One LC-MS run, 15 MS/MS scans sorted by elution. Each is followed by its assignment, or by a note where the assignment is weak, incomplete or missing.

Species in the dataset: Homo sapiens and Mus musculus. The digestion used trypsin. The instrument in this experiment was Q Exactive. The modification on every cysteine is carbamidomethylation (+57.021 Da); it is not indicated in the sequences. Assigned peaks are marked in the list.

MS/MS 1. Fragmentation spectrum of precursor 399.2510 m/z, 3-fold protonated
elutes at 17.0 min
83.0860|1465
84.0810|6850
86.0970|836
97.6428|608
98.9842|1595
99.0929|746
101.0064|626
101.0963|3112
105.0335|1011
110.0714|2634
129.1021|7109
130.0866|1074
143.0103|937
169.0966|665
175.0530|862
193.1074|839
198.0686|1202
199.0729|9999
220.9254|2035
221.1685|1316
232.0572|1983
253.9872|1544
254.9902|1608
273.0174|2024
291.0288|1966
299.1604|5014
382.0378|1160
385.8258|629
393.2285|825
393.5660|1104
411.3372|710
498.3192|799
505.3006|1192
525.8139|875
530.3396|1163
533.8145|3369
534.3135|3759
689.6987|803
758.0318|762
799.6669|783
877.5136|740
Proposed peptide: no reliable match

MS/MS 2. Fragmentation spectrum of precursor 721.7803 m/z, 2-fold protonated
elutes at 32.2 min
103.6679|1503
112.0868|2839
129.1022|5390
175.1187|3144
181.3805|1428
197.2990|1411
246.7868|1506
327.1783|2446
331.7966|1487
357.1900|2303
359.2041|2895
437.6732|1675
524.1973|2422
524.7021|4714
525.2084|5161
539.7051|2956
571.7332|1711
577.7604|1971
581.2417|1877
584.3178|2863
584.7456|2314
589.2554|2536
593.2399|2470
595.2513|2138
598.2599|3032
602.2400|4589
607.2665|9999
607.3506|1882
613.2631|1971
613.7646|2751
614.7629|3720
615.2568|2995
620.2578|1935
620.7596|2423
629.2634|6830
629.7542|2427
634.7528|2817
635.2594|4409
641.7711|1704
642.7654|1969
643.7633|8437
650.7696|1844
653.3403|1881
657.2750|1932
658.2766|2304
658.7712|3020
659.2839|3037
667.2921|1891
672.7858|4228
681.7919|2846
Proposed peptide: unknown

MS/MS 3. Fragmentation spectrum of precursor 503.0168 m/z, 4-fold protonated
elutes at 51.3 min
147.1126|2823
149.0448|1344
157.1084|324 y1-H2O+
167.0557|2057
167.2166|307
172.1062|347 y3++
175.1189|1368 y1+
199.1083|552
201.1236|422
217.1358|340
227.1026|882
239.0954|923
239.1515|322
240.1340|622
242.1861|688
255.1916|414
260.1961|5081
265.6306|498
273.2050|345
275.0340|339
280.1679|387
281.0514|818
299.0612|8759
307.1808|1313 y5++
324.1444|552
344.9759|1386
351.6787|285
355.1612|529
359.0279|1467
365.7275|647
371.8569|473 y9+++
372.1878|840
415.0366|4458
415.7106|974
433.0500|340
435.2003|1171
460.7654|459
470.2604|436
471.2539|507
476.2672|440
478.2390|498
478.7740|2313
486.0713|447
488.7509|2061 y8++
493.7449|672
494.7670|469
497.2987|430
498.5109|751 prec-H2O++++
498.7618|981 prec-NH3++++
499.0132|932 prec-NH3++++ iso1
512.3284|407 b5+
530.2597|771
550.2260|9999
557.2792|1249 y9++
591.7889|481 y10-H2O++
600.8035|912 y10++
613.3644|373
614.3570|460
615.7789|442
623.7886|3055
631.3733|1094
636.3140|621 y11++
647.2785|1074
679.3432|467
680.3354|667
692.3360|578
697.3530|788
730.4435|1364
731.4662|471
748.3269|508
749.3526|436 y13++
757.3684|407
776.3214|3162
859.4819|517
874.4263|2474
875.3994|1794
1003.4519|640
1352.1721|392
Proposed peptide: GGLRKPEASHSFENRAPR
Match confidence: strong
Intensity explained: 14%; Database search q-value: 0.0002
Probable co-eluting peptide: RYDDPEVQKDIK (3+, m/z 502.59): y1+ 147.1126, y2+ 260.1961, b3+ 435.2003, b4+ 550.2260, y5+ 631.3733, b5+ 647.2785, y6+ 730.4435, b6+ 776.3214, y7+ 859.4819, b8+ 1003.4519

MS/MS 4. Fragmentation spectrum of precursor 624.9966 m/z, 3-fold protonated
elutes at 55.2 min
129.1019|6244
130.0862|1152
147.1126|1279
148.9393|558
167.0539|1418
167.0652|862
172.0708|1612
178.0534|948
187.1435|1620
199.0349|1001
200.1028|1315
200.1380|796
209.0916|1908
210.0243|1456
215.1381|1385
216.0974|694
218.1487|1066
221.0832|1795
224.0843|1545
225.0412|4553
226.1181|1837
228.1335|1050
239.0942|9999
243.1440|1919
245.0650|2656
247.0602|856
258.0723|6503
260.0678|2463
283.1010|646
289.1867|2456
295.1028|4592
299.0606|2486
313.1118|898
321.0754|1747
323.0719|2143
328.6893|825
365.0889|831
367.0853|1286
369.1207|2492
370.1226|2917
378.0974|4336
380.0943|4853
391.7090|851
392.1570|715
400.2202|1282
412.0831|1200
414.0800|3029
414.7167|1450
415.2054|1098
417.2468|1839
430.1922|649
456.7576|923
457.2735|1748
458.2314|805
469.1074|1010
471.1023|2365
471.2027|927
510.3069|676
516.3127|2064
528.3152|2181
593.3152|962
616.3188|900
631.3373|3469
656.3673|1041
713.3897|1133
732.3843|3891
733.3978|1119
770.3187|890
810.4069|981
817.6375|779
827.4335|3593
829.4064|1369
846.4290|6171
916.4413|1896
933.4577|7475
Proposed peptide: not identified

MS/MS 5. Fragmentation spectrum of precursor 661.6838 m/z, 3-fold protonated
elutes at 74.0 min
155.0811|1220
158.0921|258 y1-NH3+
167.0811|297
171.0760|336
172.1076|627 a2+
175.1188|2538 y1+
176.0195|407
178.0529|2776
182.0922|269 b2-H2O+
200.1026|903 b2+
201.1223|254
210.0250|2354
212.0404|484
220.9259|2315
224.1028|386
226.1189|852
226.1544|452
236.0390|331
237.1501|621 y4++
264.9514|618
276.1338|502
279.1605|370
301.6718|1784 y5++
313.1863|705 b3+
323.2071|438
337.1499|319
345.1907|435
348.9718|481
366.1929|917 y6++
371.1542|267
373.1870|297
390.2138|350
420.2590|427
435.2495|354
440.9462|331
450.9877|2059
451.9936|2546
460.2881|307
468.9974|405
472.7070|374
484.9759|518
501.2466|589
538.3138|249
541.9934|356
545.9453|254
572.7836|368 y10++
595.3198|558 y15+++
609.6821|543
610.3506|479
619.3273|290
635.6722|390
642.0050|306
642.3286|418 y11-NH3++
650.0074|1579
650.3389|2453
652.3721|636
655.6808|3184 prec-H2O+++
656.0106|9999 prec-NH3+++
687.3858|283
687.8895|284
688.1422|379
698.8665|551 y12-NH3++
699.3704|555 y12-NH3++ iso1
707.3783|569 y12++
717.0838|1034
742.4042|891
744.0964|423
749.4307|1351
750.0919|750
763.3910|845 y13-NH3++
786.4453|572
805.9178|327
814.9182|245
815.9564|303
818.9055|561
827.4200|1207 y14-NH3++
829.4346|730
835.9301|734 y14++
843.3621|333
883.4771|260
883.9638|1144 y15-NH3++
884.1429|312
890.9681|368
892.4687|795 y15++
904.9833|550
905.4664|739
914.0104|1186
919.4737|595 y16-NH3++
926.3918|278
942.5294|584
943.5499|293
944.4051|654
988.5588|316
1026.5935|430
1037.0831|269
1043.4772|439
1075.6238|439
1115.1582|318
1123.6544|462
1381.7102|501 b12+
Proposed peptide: QAIQELRANVEEERAAR
Match confidence: very strong
Intensity explained: 39%; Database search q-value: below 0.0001

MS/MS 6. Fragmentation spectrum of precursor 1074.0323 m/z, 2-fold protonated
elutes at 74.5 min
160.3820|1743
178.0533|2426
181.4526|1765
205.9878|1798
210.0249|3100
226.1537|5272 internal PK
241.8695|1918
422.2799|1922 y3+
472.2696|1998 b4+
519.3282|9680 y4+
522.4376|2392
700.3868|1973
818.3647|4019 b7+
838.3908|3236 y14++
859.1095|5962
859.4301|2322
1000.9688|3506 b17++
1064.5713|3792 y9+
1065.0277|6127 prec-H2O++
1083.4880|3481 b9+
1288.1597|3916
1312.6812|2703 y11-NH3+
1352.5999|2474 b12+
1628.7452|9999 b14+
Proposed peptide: TLKEACDQHGPDLYPKFK
Match confidence: weak
Runners-up: TLKEACDQHGPDIYPKFK [weak]

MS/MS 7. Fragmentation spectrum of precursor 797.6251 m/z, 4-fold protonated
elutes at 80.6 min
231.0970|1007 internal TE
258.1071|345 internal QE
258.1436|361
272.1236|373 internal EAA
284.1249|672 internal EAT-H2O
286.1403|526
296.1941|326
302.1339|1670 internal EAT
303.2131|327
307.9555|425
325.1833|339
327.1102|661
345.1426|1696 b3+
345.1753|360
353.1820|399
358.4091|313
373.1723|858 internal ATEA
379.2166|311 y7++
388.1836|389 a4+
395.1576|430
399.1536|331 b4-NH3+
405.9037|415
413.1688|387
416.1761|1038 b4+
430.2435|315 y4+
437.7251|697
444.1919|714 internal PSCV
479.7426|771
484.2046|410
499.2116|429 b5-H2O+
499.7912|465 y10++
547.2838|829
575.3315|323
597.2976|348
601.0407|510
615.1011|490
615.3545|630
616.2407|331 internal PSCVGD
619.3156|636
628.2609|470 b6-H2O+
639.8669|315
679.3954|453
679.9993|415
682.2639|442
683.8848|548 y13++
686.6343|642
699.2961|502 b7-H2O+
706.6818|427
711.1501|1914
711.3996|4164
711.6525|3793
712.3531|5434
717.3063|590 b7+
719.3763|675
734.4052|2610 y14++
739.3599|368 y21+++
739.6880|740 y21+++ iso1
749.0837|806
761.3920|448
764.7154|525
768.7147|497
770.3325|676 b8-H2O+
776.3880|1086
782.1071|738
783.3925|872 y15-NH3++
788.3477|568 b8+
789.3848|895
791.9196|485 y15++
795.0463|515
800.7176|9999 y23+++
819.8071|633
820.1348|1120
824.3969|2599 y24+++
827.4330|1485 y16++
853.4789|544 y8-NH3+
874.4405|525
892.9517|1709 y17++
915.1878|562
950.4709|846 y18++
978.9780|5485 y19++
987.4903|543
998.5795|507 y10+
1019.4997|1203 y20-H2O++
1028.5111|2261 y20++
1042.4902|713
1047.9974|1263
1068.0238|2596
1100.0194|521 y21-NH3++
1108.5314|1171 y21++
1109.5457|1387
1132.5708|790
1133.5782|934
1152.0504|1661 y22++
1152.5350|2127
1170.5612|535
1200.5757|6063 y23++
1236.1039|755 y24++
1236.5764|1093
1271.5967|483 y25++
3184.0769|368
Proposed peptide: SQEATEAAPSCVGDMADTPRDAGLKQAPASR
Match confidence: very strong
Intensity explained: 53%; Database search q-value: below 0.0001

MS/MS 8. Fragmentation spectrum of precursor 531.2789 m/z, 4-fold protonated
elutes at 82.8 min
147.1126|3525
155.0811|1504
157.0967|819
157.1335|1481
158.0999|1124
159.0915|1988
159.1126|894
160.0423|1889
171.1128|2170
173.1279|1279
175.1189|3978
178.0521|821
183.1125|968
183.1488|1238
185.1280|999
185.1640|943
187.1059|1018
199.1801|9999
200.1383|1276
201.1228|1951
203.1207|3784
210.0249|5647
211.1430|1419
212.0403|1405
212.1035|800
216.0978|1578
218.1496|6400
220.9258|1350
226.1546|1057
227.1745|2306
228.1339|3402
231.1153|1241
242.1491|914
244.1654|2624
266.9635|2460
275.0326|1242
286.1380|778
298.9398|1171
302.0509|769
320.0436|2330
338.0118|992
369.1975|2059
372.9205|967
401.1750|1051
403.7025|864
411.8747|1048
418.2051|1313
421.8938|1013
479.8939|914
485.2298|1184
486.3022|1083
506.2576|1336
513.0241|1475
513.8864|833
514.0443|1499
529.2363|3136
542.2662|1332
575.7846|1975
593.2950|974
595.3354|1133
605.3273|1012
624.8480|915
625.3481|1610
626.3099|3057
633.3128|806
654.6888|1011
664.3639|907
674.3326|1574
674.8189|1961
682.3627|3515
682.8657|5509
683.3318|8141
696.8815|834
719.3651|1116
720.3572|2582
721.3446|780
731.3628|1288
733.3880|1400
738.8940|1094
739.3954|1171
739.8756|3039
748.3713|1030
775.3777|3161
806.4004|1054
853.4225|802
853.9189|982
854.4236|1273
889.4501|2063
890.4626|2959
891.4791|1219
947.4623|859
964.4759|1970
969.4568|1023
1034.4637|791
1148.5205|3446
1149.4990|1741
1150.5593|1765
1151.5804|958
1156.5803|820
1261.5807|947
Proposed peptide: unassigned

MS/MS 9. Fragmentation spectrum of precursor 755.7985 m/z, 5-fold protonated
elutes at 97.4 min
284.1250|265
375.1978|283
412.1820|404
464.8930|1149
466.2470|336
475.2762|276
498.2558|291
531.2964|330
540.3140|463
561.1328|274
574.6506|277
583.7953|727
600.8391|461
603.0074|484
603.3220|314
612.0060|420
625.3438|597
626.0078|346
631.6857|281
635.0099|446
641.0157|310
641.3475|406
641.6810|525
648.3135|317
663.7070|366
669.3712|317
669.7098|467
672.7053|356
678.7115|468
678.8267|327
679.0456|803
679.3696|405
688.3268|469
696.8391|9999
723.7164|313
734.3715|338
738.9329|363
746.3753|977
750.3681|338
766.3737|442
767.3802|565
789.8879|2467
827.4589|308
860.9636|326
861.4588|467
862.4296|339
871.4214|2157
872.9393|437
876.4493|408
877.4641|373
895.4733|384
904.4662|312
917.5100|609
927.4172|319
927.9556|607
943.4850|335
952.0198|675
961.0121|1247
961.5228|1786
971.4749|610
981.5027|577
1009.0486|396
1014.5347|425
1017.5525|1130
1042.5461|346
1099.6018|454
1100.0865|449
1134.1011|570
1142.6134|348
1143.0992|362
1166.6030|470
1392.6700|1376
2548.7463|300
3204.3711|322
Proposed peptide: unassigned

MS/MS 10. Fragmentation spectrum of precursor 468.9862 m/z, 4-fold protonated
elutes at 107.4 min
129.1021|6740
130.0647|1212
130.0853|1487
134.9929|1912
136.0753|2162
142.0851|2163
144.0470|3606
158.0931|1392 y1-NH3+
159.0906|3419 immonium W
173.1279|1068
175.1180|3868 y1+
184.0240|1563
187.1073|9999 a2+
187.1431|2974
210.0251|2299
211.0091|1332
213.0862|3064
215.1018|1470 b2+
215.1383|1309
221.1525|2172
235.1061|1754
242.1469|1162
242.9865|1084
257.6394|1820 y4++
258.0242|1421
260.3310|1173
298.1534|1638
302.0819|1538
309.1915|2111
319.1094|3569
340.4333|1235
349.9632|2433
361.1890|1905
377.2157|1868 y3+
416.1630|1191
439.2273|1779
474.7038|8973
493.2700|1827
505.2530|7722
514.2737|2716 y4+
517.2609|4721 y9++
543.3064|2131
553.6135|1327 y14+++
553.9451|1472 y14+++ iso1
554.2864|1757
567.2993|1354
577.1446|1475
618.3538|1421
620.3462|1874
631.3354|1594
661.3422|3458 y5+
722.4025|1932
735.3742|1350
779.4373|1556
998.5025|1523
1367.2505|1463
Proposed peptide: DVPDWKVGESVFHTTR
Match confidence: strong
Intensity explained: 28%; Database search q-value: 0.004

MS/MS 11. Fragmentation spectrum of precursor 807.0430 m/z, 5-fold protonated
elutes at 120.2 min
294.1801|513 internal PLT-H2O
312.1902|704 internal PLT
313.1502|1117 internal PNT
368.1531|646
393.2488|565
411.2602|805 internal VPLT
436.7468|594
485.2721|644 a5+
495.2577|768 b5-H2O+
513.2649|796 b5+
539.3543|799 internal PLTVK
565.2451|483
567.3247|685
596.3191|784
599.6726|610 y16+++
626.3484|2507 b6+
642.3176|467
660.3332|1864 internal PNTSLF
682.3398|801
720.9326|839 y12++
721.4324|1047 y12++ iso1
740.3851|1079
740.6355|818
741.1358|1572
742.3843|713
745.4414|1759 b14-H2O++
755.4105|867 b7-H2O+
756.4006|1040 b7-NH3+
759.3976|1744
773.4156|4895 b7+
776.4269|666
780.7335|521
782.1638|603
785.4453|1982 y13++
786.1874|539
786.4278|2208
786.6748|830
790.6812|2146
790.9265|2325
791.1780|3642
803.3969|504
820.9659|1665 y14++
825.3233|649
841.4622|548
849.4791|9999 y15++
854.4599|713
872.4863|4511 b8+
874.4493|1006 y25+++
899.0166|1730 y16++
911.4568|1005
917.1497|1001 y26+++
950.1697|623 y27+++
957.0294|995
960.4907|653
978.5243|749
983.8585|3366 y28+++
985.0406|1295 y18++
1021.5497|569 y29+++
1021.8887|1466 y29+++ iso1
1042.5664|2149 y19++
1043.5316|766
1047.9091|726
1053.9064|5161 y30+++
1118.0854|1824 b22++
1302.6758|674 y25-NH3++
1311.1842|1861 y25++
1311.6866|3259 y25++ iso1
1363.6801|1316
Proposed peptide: IPNTSLFVPLTVKPQGPSADGDVGAELTRPLDKNEVKK
Match confidence: strong
Intensity explained: 67%; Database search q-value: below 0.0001

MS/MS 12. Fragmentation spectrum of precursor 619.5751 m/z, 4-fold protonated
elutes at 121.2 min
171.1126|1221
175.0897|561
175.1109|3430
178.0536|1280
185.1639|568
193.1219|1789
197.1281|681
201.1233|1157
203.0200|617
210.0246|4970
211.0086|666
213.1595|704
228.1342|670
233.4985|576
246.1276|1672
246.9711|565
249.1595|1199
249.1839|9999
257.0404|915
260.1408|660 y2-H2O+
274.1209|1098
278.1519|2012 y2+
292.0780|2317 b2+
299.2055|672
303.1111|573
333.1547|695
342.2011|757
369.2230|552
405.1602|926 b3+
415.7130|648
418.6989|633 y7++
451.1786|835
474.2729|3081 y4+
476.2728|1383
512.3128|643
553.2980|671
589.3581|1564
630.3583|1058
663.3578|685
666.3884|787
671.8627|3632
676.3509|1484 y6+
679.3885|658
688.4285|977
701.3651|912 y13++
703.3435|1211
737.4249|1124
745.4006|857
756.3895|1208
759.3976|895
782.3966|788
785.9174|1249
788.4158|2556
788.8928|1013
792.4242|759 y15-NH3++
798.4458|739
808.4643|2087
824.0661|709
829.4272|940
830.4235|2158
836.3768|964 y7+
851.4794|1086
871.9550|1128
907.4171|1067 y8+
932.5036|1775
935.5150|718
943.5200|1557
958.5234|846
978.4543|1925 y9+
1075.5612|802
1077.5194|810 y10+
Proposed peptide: MCLVEIEKAPKVVAACAMPVMK
Match confidence: strong
Intensity explained: 19%; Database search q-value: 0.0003

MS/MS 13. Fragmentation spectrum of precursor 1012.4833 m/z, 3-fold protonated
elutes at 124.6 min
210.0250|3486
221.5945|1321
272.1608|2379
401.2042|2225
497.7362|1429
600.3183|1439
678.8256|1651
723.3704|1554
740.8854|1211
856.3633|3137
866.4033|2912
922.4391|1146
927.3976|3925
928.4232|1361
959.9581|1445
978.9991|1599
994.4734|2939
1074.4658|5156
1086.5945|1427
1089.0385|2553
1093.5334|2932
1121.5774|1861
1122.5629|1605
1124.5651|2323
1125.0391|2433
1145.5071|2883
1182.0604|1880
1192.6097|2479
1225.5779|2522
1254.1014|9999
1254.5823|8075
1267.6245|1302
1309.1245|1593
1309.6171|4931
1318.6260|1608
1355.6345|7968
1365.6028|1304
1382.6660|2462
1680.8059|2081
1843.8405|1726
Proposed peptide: none found

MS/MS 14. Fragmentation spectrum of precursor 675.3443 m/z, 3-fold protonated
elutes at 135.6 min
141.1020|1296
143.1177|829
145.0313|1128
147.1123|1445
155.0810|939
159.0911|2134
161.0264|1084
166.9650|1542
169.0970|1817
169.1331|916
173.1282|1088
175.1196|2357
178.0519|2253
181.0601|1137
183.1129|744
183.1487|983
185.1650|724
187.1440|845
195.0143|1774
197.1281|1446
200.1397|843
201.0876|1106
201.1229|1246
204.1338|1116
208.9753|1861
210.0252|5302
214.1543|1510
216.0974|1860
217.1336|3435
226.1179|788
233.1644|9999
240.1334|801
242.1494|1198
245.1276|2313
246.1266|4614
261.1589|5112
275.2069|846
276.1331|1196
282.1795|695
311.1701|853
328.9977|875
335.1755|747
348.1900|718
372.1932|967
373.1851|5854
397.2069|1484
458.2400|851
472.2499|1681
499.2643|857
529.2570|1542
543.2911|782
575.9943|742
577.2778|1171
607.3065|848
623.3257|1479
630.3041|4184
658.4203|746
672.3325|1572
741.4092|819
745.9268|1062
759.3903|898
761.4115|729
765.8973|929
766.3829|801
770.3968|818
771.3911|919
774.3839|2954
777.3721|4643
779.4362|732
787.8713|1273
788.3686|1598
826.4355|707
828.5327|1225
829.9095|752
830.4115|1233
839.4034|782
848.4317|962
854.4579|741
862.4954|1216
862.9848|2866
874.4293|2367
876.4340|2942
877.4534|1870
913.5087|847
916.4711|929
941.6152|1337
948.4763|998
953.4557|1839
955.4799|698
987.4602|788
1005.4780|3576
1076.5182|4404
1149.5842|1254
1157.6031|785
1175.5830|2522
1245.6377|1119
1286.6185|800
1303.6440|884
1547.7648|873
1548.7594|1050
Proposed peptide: no reliable match
Part of the spectrum fits: FLSQPFQVAEVFTGHMGK (3+, m/z 675.01): y1+ 147.1123, y2+ 204.1338, b2+ 261.1589, y3+ 335.1755, b3+ 348.1900, y5+ 529.2570, y6+ 630.3041, y7+ 777.3721, b7+ 848.4317, y8+ 876.4340, y9+ 1005.4780, y10+ 1076.5182, y11+ 1175.5830, y12+ 1303.6440, y14+ 1547.7648

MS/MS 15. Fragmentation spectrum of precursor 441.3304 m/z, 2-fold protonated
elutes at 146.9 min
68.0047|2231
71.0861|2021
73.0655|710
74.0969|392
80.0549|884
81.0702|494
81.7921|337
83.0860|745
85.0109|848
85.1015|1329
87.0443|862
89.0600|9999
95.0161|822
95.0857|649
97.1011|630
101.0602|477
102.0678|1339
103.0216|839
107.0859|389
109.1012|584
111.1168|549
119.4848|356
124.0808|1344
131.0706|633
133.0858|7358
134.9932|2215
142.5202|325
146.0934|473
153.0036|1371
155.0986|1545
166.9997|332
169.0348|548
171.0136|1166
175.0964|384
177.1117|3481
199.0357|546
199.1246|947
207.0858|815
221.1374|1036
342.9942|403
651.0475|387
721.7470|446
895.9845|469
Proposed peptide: no reliable match